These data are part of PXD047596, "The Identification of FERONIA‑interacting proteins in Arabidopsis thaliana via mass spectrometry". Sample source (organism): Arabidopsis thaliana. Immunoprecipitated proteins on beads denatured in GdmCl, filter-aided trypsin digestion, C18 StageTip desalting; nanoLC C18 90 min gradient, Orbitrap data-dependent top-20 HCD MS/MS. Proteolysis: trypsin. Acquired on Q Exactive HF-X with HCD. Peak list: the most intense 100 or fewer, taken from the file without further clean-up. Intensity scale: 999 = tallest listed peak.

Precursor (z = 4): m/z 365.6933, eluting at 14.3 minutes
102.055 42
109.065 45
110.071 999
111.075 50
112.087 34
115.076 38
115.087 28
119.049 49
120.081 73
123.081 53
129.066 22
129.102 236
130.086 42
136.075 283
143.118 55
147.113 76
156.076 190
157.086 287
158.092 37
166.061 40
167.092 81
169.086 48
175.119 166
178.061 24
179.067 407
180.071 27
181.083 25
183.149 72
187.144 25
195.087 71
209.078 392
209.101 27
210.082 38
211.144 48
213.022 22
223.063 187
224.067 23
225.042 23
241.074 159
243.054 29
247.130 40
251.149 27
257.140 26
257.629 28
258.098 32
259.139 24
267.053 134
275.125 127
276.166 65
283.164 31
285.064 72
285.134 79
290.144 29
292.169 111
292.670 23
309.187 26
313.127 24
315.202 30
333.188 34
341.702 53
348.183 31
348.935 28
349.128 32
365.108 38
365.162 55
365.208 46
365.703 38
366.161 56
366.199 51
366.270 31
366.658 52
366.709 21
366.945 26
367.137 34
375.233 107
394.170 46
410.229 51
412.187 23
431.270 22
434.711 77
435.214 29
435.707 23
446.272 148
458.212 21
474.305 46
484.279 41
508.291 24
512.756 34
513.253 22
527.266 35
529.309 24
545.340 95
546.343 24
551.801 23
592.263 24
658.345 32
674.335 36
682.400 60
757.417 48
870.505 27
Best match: YGHSPVHHAVVTR
Match confidence: 99%
Mods: none
Formula: C65H98N22O17
Calculated monoisotopic mass: 1458.7480 Da
Mass error: -2.7 ppm
Share of listed intensity explained: 30%
Taxon: Arabidopsis thaliana
Neutral mass: 1458.744 Da
Order not shown by the fragments: Y1-H3, P5-V6
Interpreted peaks: y(1) = 175.119; y(2) = 276.166; y(3) = 375.233; y(4) = 474.305; y(5) = 545.340; y(6) = 682.400; y(6)^2 = 341.702; y(7)^2 = 410.229; y(9)^2 = 508.291; y(10)^2 = 551.801; b(8)^2 = 458.212; y(1)-NH3 = 158.092; y(2)-NH3 = 259.139; y(6)-NH3^2 = 333.188; imm. H = 110.071; imm. R-NH3 = 112.087; imm. Y = 136.075; imm. H+i = 111.075; y(5)+i = 546.343